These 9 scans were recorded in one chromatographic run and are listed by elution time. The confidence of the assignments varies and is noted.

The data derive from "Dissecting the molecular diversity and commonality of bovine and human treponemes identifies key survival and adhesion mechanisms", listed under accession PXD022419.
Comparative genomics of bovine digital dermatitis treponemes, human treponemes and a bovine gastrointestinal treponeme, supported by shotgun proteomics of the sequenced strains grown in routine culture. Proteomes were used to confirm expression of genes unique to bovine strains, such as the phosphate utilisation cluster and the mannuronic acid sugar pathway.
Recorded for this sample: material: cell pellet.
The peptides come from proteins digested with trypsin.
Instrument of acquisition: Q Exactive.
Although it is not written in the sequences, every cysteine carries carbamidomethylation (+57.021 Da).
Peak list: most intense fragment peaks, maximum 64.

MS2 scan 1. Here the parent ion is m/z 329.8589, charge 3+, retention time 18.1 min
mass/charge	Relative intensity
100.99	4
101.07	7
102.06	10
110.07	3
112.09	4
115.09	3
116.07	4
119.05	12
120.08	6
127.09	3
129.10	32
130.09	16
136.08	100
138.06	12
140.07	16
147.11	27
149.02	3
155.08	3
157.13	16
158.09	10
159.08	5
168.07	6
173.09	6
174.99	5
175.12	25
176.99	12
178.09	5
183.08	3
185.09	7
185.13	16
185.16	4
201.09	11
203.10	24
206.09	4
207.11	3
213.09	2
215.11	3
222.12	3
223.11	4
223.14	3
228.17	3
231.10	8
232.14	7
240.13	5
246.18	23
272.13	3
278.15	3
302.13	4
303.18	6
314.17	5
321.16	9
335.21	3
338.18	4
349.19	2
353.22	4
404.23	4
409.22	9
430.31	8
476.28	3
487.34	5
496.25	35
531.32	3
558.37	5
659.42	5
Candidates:
1) QKLVDTAGR (confidence 0.40)
2) KDEQALKR (confidence 0.25)
Different peptides fit this precursor.
Measured neutral mass: 986.555 Da
Identified fragments (best match): y1 at 175.12 | y2 at 232.14 | y3 at 303.18 | y4 at 404.23 | y1-17 at 158.09 | y2-17 at 215.11 | b2-17 at 240.13 | b3-17 at 353.22 | a1 at 101.07 | imm. R-17 at 112.09

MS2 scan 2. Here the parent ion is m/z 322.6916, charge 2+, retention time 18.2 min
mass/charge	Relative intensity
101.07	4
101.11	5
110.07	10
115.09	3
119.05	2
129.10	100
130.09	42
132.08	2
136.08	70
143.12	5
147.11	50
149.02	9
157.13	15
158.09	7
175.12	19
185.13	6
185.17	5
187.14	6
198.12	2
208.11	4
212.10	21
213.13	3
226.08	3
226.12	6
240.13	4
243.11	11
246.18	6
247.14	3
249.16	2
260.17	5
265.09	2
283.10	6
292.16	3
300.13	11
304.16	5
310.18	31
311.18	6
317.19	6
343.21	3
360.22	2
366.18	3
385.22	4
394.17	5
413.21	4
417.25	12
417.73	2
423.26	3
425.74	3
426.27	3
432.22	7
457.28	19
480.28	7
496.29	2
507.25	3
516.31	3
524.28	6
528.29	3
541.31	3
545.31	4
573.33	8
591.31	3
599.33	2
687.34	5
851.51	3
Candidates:
1) GGLGNVK (confidence 0.80)
Measured neutral mass: 643.369 Da
Identified fragments: y1 at 147.11 | y2 at 246.18 | y3 at 360.22 | y4 at 417.25 | y1-18 at 129.10 | y1-17 at 130.09 | imm. K at 101.11

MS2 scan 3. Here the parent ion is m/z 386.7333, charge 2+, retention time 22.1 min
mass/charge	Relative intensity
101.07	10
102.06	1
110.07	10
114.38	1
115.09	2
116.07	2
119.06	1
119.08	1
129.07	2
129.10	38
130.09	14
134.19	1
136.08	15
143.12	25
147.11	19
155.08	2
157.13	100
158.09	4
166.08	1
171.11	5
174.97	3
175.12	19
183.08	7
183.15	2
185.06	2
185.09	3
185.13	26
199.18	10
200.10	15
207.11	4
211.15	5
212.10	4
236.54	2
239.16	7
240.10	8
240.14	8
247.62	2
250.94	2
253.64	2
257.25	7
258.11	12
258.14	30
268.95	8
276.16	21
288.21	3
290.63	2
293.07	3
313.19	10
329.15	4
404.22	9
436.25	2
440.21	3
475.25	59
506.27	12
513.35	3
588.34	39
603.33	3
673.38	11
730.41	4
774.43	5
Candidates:
1) ALIAQEK (confidence 0.85)
Theoretical neutral mass: 771.4491 Da
Precursor mass error: +3.9 ppm
Measured neutral mass: 771.452 Da
Identified fragments: y1 at 147.11 | y2 at 276.16 | y3 at 404.22 | y4 at 475.25 | y5 at 588.34 | b2 at 185.13 | y1-18 at 129.10 | y1-17 at 130.09 | y2-18 at 258.14 | a2 at 157.13 | int(AQ) at 200.10 | int(QE-18) at 240.10 | int(QE) at 258.11 | int(IAQ) at 313.19 | int(AQE) at 329.15 | imm. Q at 101.07 | imm. E at 102.06

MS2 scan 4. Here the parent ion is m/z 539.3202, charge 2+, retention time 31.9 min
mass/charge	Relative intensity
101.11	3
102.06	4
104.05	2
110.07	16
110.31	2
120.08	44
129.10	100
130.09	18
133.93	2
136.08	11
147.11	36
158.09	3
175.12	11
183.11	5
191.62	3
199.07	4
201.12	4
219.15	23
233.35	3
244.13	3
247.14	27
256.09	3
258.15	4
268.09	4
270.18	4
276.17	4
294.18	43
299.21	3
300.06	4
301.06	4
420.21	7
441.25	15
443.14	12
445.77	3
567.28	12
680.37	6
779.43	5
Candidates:
1) KAVVLFGSEK (confidence 0.90)
Theoretical neutral mass: 1076.6230 Da
Precursor mass error: +2.6 ppm
Measured neutral mass: 1076.626 Da
Identified fragments: y1 at 147.11 | y4 at 420.21 | y5 at 567.28 | y6 at 680.37 | y7 at 779.43 | b3 at 299.21 | y1-18 at 129.10 | y1-17 at 130.09 | y2-18 at 258.15 | b2-17 at 183.11 | a1 at 101.11 | int(AVV) at 270.18 | imm. E at 102.06 | imm. F at 120.08

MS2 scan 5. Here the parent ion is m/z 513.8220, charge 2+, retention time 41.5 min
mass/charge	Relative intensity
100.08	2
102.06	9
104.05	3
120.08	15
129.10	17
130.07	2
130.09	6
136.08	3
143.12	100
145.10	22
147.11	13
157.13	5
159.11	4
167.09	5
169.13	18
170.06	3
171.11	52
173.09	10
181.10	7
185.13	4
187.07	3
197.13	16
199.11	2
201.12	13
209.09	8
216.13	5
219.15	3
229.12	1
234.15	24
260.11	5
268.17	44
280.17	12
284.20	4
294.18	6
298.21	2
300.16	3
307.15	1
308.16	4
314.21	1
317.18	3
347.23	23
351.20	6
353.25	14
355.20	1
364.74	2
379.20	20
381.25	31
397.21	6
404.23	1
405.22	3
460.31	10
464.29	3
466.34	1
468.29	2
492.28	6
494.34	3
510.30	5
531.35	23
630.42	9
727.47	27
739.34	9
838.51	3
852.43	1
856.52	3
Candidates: unknown
Measured neutral mass: 1025.629 Da

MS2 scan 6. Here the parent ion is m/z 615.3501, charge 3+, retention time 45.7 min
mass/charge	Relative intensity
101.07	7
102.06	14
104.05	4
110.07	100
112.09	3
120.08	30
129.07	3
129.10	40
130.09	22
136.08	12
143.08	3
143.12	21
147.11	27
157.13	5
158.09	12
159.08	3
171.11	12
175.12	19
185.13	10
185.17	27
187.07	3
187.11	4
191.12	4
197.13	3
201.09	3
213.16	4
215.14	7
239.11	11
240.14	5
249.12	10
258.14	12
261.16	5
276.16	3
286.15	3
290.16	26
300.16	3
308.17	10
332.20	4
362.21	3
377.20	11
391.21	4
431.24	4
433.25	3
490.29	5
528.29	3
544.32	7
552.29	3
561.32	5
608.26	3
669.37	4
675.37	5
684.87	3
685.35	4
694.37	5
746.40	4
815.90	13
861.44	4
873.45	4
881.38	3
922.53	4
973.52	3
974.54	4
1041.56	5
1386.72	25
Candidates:
1) GLEKESLIIPGFAKEGR (confidence 0.40)
Measured neutral mass: 1843.028 Da
Identified fragments: y1 at 175.12 | y8 at 861.44 | y8(2+) at 431.24 | y9 at 974.54 | y10(2+) at 544.32 | b2 at 171.11 | b3 at 300.16 | y1-17 at 158.09 | y7-18 at 746.40 | b13-18(2+) at 669.37 | a2 at 143.12 | imm. E at 102.06 | imm. R-17 at 112.09 | imm. F at 120.08
Apparently also in the isolation window: GLHTFIALTEK (2+, m/z 615.35): y1 at 147.11 | y2 at 276.16 | b3 at 308.17 | y3 at 377.20 | y4 at 490.29 | y8 at 922.53

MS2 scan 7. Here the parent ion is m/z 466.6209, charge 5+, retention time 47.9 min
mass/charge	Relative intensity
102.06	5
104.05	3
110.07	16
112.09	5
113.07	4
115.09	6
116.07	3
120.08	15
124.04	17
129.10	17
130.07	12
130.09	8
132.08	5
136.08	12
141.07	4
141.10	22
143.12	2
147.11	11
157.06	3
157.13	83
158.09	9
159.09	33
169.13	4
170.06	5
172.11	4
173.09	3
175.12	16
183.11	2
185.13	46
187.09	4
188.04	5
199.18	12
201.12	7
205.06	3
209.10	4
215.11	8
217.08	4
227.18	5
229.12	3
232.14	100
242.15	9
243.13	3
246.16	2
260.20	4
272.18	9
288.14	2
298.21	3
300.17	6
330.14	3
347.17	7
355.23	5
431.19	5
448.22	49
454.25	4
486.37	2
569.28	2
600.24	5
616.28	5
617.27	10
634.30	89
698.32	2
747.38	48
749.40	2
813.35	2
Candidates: no reliable match
Measured neutral mass: 2328.068 Da
Several fragments fit a peptide of similar m/z: ALLWTDGR (2+, m/z 466.26): y1 at 175.12 | b2 at 185.13 | y2 at 232.14 | b3 at 298.21 | y3 at 347.17 | y4 at 448.22 | y5 at 634.30 | y6 at 747.38

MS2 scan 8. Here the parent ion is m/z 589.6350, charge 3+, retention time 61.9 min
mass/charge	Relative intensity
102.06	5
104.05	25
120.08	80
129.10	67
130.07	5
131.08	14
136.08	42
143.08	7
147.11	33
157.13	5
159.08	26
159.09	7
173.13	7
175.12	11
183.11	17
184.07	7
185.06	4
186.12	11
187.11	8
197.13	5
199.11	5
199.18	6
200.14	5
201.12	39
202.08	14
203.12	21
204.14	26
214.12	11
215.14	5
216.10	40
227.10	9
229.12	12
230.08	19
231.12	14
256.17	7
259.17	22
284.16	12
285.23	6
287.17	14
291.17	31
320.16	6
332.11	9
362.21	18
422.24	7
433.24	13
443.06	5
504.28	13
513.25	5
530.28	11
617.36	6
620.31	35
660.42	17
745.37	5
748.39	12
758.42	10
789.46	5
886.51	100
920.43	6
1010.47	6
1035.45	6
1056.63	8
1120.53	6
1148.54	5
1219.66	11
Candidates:
1) NDITSLIMMKPDNFK (confidence 0.70)
Measured neutral mass: 1765.883 Da
Identified fragments: y1 at 147.11 | y5 at 620.31 | y6 at 748.39 | y8 at 1010.47 | b2 at 230.08 | y1-18 at 129.10 | a2 at 202.08 | imm. M at 104.05 | imm. F at 120.08
Apparently also in the isolation window: IDISDRDWFIAAASGK (3+, m/z 588.97): y2 at 204.14 | b2 at 229.12 | y3 at 291.17 | y4 at 362.21 | y5 at 433.24 | y6 at 504.28 | y7 at 617.36 | b9 at 1148.54

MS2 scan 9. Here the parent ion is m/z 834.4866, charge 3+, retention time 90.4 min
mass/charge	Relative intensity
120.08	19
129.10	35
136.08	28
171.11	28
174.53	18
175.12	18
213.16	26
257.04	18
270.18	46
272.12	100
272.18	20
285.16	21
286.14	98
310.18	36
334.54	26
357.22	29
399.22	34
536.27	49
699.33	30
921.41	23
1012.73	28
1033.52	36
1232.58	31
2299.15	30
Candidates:
1) VDGLLVGIVANVQGLLLKYPEYK (confidence 0.60)
Measured neutral mass: 2500.438 Da
Identified fragments: y2 at 310.18 | y4 at 536.27 | y5 at 699.33 | b3 at 272.12 | y1-18 at 129.10 | int(LVG) at 270.18 | int(VAN) at 285.16 | int(DGL) at 286.14 | int(DGLL) at 399.22 | imm. Y at 136.08